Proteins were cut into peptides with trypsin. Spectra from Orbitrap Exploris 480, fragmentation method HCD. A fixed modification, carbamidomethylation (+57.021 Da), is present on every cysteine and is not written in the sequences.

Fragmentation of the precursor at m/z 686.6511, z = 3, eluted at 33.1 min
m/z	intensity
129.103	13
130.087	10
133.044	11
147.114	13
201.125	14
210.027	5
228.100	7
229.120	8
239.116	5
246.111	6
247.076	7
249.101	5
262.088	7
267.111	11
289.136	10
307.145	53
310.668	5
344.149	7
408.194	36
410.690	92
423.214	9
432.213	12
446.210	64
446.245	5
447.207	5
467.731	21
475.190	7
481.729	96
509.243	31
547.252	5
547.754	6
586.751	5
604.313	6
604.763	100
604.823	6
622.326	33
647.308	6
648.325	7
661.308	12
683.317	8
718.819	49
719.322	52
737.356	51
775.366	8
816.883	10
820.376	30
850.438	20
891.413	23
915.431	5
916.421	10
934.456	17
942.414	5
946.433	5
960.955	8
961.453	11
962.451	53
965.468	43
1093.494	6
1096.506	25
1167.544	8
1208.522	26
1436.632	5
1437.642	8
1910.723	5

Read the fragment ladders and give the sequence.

The precursor has m/z 686.6511 and charge 3+, which gives a neutral mass of 2056.931 Da.

y-ion series, C-terminus onward, starting at 19.018 (water plus a proton):
y1 147.114: +128.096 = K
y2 307.145: +160.031 = C(+57.02)
y3 408.194: +101.049 = T
y4 509.243: +101.049 = T
y5 622.326: +113.083 = L/I
y6 737.356: +115.030 = D
y7 850.438: +113.082 = L/I
y8 965.468: +115.030 = D
y9 1096.506: +131.038 = M
y10 1167.544: +71.038 = A
Remainder from the last y ion to MH+: 890.39 = unidentified residues

b ions in order from the N-terminus, measured from a proton (1.007):
b2 267.111: +266.104 = possibly E + H
b3 423.214: +156.103 = R
b5 648.325: +225.111 = possibly P + Q
b7 820.376: +172.051 = possibly D + G
b8 891.413: +71.037 = A
b9 962.451: +71.038 = A
b10 1093.494: +131.043 = M
b11 1208.522: +115.028 = D
b13 1436.632: +228.110 = possibly D + L/I, or E + V, or M + P

Reading, N- to C-terminus: [266.104 Da]R[225.111 Da][172.051 Da]AAMDLDLTTCK (unresolved stretches are given as masses). I and L are not distinguished.

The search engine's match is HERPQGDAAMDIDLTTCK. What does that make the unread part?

HE accounts for the 266.104 gap (calc. 266.102).
PQ accounts for the 225.111 gap (calc. 225.111).
GD accounts for the 172.051 gap (calc. 172.048).
Whole peptide: calculated 2056.931 Da, measured 2056.931.

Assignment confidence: high
Explained peaks:
147.114,y1 +K
307.145,y2 +C
408.194,y3 +T
509.243,y4 +T
622.326,y5 +L
737.356,y6 +D
850.438,y7 +I
965.468,y8 +D
1096.506,y9 +M
1167.544,y10 +A
960.955,y17^2
267.111,b2 +HE
423.214,b3 +R
648.325,b5 +PQ
820.376,b7 +GD
410.690,b7^2
891.413,b8 +A
446.210,b8^2
962.451,b9 +A
481.729,b9^2
1093.494,b10 +M
547.252,b10^2
1208.522,b11 +D
604.763,b11^2
661.308,b12^2 +I
1436.632,b13 +D
718.819,b13^2
775.366,b14^2 +L
129.103,y1-18
130.087,y1-17
289.136,y2-18
604.313,y5-18
249.101,b2-18
816.883,b15-18^2
239.116,a2
934.456,a9
201.125,internal DI-28
229.120,internal DI
247.076,internal MD
262.088,internal TC
344.149,internal DID
475.190,internal MDID
133.044,imm(C(cam))
547.754,b10^2+i
719.322,b13^2+i
961.453,y17^2+i
1437.642,b13+i